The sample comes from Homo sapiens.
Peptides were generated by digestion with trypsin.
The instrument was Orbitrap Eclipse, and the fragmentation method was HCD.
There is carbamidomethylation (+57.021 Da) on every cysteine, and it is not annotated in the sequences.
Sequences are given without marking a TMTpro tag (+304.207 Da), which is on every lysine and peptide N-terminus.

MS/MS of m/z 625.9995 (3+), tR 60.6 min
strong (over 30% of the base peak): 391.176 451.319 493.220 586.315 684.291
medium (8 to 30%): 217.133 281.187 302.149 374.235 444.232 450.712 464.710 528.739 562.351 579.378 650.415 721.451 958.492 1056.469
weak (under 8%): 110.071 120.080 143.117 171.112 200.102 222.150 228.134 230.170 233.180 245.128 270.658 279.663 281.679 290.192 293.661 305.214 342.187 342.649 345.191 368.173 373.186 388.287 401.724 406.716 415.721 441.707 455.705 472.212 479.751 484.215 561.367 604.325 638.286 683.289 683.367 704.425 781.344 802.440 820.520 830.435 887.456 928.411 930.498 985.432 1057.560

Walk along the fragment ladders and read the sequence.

In neutral form, the 3+ precursor at m/z 625.9995 has a mass of 1874.977 Da.

Series: y; read from: C-terminus; start: water plus a proton (19.018):
y1 451.319: +432.301 = K(+304.21)
y2 579.378: +128.059 = Q
y3 650.415: +71.037 = A
y4 721.451: +71.036 = A
y5 820.520: +99.069 = V
From: last y ion; to: whole peptide (MH+); difference: 1055.46 = a gap, not read here

b series, N-terminal residue first, counted from a proton (1.007):
b1 472.212: +471.205 = S(+79.97) with the terminal +304.21
b3 684.291: +212.079 = a mass that would fit D + P
b4 781.344: +97.053 = P
b5 928.411: +147.067 = F
b6 985.432: +57.021 = G
b7 1056.469: +71.037 = A

Together the steps give S(ph)[212.079 Da]PFGAVAAQK, with each open stretch written as its mass.

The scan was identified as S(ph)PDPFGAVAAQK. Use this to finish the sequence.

PD weighs 212.080, for the gap of 212.079.
Whole peptide: calculated 1874.979 Da, measured 1874.977.

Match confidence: 0.99
Annotated peaks: 684.291 (b3), 451.319 (y1), 586.315 (b3-98), 650.415 (y3), 721.451 (y4), 302.149 (PFG internal), 217.133 (PF-28 internal), 579.378 (y2), 958.492 (b7-98), 562.351 (y2-17), 1056.469 (b7), 373.186 (PFGA internal), 281.679 (y2-17(2+)), 887.456 (b6-98), 305.214 (whole tag), 985.432 (b6), 245.128 (PF internal), 830.435 (b5-98), 820.520 (y5), 171.112 (AV internal), 120.080 (imm. F), 561.367 (y2-18), 472.212 (b1), 781.344 (b4), 143.117 (AV-28 internal), 928.411 (b5), 290.192 (y2(2+)), 704.425 (y4-17), 683.367 (b4-98), 1057.560 (b8-98), 228.134 (GAV internal), 200.102 (AQ internal)